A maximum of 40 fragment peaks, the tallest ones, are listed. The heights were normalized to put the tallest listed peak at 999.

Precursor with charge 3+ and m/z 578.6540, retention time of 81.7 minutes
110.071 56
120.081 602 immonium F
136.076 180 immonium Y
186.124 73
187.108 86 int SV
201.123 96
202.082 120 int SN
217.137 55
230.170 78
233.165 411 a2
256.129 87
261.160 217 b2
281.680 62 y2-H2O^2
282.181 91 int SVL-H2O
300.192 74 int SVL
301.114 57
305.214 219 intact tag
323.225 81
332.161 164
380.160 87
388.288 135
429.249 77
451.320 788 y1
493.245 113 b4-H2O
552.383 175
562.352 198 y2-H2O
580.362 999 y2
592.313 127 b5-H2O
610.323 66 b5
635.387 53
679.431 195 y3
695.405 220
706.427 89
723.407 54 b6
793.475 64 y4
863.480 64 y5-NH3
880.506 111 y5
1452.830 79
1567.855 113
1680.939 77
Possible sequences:
  LFYSVLMSNVEK(tmtpro) [near certain, 99%]
PTMs: a TMTpro tag on K12
Error: +0.4 ppm
Bonds covered: 8 of 11
From protein: NADP-dependent malic enzyme (Me1, P13697)
Residues: 85-96
Neutral mass: 1732.940 Da
Residues the ladder does not order: L1-F2, Y3-V5

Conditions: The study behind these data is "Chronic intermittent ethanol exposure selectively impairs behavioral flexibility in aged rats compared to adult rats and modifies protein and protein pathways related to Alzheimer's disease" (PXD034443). The origin of the sample is Rattus norvegicus. Proteins were subjected to digestion with trypsin. These spectra were measured on Q Exactive HF.